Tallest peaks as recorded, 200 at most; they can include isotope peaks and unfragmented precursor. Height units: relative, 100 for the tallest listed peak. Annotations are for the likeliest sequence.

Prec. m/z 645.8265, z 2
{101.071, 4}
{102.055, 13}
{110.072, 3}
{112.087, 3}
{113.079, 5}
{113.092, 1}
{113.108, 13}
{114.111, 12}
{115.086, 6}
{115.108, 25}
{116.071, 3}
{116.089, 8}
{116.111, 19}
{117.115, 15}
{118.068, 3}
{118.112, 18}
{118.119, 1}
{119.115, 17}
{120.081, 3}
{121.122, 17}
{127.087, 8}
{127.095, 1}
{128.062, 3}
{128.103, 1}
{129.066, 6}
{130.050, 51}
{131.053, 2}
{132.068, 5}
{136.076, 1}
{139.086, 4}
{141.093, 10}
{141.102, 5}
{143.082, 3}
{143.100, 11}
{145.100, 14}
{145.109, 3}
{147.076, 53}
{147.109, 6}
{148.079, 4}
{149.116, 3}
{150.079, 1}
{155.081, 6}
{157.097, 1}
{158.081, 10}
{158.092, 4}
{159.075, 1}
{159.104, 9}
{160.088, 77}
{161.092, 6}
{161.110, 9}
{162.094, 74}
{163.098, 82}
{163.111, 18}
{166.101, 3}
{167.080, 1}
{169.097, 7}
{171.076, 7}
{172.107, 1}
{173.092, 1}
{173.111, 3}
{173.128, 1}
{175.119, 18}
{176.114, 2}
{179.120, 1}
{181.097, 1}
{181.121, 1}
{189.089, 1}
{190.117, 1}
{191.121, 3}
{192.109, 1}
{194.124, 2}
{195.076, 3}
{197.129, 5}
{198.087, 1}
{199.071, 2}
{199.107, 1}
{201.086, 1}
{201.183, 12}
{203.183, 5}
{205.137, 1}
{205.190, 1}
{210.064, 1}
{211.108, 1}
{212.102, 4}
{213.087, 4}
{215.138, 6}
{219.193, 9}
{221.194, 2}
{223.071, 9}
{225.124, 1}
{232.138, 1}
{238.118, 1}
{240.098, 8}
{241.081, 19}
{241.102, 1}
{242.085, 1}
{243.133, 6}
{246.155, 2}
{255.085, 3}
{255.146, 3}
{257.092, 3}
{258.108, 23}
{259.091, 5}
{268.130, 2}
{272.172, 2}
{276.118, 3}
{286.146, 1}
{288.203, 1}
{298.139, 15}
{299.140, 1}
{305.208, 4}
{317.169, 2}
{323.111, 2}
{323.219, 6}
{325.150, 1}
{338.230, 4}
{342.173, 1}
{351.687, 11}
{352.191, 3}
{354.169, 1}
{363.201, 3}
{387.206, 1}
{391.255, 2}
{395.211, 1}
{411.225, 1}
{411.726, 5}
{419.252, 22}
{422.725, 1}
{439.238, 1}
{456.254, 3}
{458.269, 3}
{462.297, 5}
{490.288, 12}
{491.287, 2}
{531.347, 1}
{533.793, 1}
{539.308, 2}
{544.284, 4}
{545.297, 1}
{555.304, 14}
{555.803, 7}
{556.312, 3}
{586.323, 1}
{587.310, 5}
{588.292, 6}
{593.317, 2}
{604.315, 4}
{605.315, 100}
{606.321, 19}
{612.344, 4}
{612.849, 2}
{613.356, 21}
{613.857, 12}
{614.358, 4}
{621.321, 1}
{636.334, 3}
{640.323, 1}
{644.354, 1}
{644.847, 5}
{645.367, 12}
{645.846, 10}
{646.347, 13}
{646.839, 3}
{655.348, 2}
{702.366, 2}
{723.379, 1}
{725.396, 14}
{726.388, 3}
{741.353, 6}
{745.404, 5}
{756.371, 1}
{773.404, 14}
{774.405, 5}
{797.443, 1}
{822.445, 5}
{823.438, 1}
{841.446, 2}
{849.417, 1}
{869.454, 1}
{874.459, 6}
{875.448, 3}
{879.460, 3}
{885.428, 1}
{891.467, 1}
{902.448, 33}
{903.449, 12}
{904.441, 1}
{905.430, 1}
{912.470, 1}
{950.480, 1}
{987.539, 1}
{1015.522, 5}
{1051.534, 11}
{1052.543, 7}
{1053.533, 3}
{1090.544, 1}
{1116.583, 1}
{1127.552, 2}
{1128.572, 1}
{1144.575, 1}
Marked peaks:
  147.08 y1+
  276.12 y2+
  419.25 b1+
  490.29 b2+
  605.32 b3+
  702.37 b4+
  773.40 b5+
  902.45 b6+
  1015.52 b7+
  1144.58 b8+
  129.07 y1-H2O+
  130.05 y1-NH3+
  258.11 y2-H2O+
  259.09 y2-NH3+
  587.31 b3-H2O+
  588.29 b3-NH3+
  756.37 b5-NH3+
  885.43 b6-NH3+
  1127.55 b8-NH3+
  391.26 a1+
  462.30 a2+
  745.40 a5+
  987.54 a7+
  298.14 internal PAE
  101.07 Imm-Q
  102.06 Imm-E
  305.21 tag ion
  113.11 reporter
  114.11 reporter
  115.11 reporter
  116.11 reporter
  117.12 reporter
  118.11 reporter
  118.12 reporter
  119.12 reporter
  121.12 reporter
  131.05 y1-NH3+ iso1
  148.08 y1+ iso1
  299.14 internal PAE iso1
  491.29 b2+ iso1
  606.32 b3+ iso1
  774.41 b5+ iso1
  903.45 b6+ iso1
Best match: [iTRAQ8plex]-NADPAELEQ
How sure: 99%
Modified residues: an iTRAQ 8-plex tag on the N-terminus
Elemental formula: C47[13C]7H87N14[15N]O21
Monoisotopic mass: 1289.6406 Da
Precursor mass error: -1.7 ppm
Bond coverage: 8 of 8
From protein: Collagen alpha-3(VI) chain (COL6A3, P12111)
Stretches of unproven order: none

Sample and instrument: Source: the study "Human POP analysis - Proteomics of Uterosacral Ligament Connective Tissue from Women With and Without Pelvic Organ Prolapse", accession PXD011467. Taxonomy: Homo sapiens. Recorded for this sample: material: uterosacral ligament connective tissue. The peptides result from digestion with trypsin. Instrument | Q Exactive.